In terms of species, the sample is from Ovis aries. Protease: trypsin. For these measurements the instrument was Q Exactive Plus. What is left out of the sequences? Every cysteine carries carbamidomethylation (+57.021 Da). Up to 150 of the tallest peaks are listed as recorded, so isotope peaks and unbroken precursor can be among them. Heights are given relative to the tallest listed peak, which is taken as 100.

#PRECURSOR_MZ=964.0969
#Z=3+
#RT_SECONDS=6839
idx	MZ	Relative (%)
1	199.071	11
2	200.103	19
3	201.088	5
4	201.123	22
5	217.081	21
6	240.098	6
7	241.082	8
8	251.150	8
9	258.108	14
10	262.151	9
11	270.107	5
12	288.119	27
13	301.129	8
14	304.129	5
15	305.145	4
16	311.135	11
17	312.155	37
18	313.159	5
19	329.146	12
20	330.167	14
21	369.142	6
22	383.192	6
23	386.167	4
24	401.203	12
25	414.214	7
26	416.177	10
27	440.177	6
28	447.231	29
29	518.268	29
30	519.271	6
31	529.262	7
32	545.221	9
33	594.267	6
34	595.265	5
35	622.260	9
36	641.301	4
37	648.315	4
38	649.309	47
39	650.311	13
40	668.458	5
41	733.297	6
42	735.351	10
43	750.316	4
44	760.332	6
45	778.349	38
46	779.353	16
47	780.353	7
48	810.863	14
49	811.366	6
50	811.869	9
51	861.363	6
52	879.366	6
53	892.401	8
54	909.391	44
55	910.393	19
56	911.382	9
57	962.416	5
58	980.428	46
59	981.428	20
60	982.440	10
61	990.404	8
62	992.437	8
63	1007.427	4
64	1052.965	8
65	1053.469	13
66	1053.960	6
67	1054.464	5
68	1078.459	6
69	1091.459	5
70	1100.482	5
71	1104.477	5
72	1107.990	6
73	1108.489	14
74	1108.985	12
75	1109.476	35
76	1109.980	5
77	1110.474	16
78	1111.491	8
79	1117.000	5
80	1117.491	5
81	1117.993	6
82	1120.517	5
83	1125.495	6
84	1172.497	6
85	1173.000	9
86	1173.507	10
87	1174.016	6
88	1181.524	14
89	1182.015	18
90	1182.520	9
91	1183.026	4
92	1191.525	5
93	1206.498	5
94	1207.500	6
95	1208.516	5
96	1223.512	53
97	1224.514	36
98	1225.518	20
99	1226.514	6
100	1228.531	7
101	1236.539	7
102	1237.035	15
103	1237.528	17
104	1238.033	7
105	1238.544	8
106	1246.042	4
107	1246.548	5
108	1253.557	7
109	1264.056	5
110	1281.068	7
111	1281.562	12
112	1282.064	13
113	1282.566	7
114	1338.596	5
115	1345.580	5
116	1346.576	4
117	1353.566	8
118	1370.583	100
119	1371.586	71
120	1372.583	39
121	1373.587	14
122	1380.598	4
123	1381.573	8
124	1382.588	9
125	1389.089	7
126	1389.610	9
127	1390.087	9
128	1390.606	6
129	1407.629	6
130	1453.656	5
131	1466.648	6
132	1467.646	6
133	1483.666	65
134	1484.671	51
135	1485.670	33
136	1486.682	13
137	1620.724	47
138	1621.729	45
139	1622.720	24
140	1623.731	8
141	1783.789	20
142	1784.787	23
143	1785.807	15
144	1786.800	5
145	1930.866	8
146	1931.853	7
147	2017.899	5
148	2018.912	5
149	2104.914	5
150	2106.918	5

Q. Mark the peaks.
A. 262.151 = y(2) +SR; 447.231 = y(4) +GQ; 518.268 = y(5) +A; 649.309 = y(6) +M; 778.349 = y(7) +E; 909.391 = y(8) +M; 980.428 = y(9) +A; 1109.476 = y(10) +E; 1223.512 = y(11) +N; 1370.583 = y(12) +F; 1483.666 = y(13) +L; 1620.724 = y(14) +H; 810.863 = y(14)++; 1783.789 = y(15) +Y; 892.401 = y(15)++; 1930.866 = y(16) +F; 2017.899 = y(17) +S; 2104.914 = y(18) +S; 1052.965 = y(18)++; 1117.000 = y(19)++ +Q; 1181.524 = y(20)++ +E; 1281.068 = y(22)++ +AQ; 1345.580 = y(23)++ +E; 1389.089 = y(24)++ +S; 201.123 = b(2) +IS; 330.167 = b(3) +E; 401.203 = b(4) +A; 529.262 = b(5) +Q; 1407.629 = b(12); 760.332 = y(7)-H2O; 962.416 = y(9)-H2O; 1091.459 = y(10)-H2O; 1206.498 = y(11)-NH3; 1353.566 = y(12)-NH3; 1466.648 = y(13)-NH3; 1107.990 = y(19)-H2O++; 1108.489 = y(19)-NH3++; 1236.539 = y(21)-H2O++; 1237.035 = y(21)-NH3++; 1380.598 = y(24)-NH3++; 312.155 = b(3)-H2O; 383.192 = b(4)-H2O; 1389.610 = b(12)-H2O; 199.071 = int(SE-H2O); 200.103 = int(AQ); 201.088 = int(EA); 217.081 = int(SE); 240.098 = int(QE-H2O); 251.150 = int(HL); 258.108 = int(QE); 270.107 = int(SEA-H2O); 288.119 = int(SEA); 301.129 = int(YH); 311.135 = int(EAQ-H2O); 329.146 = int(EAQ); 386.167 = int(QEQ); 414.214 = int(YHL); 416.177 = int(SEAQ); 313.159 = b(3)-H2O 13C; 519.271 = y(5) 13C; 650.311 = y(6) 13C; 779.353 = y(7) 13C; 780.353 = y(7) 13C2; 811.366 = y(14)++ 13C; 811.869 = y(14)++ 13C2; 910.393 = y(8) 13C; 981.428 = y(9) 13C; 982.440 = y(9) 13C2; 1053.469 = y(18)++ 13C; 1108.985 = y(19)-NH3++ 13C; 1110.474 = y(10) 13C; 1207.500 = y(11)-NH3 13C; 1224.514 = y(11) 13C; 1225.518 = y(11) 13C2; 1226.514 = y(11) 13C3; 1237.528 = y(21)-NH3++ 13C; 1238.033 = y(21)-NH3++ 13C2; 1238.544 = y(21)-NH3++ 13C3; 1281.562 = y(22)++ 13C; 1282.064 = y(22)++ 13C2; 1282.566 = y(22)++ 13C3; 1371.586 = y(12) 13C; 1372.583 = y(12) 13C2; 1373.587 = y(12) 13C3; 1390.606 = b(12)-H2O 13C; 1467.646 = y(13)-NH3 13C; 1484.671 = y(13) 13C; 1485.670 = y(13) 13C2; 1486.682 = y(13) 13C3; 1621.729 = y(14) 13C; 1622.720 = y(14) 13C2; 1623.731 = y(14) 13C3; 1784.787 = y(15) 13C; 1931.853 = y(16) 13C; 2018.912 = y(17) 13C

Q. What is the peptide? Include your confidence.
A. ISEAQEQSSFYHLFNEAMEMAGQSR
Confidence in the match: almost certain